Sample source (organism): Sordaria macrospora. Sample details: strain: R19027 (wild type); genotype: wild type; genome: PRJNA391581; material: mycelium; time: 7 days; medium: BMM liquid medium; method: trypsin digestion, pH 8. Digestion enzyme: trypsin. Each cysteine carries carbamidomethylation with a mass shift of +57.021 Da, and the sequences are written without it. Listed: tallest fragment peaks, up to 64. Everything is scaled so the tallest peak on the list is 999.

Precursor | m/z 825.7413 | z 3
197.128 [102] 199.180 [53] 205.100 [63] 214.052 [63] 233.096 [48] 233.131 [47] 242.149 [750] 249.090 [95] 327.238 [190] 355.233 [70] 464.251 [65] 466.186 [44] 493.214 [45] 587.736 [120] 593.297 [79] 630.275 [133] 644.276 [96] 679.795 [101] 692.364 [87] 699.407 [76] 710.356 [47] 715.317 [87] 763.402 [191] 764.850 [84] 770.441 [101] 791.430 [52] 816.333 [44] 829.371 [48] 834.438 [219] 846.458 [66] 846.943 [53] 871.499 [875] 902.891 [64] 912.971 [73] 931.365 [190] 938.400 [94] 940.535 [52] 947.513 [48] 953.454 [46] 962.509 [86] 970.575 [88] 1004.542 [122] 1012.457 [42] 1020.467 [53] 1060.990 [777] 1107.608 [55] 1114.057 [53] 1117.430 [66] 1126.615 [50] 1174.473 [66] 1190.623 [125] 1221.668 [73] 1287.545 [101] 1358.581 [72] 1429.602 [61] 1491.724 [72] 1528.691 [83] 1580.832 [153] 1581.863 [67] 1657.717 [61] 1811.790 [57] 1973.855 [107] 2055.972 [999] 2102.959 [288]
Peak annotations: y4 (464.251) | y5 (593.297) | y6 (692.364) | y7 (763.402) | y8 (834.438) | y9 (947.513) | y10 (1004.542) | y11 (1190.623) | y14 (1491.724) | y19++ (1012.457) | y20++ (1060.990) | b3 (242.149) | b4 (355.233) | b15 (1528.691) | b15++ (764.850) | y7-CH4SO (699.407) | y8-CH4SO (770.441) | y20-H2O (2102.959) | a4 (327.238) | int PGSHN (493.214) | int PGSHNH (630.275)
Best candidate: AGLIPGSHNHGEDWGLAAVEM(ox)AVK
Match confidence: very high
Modifications: oxidation on M21 | Calculated monoisotopic mass: 2474.2012 Da | Mass error: +0.3 ppm | Bond coverage: 12 of 23 | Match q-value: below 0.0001 | Protein: 6,7-dimethyl-8-ribityllumazine synthase (SMACR_04237, A0A8S8ZM58) | Position in protein: 170-193 | Species: Sordaria macrospora | Precursor neutral mass: 2474.202 Da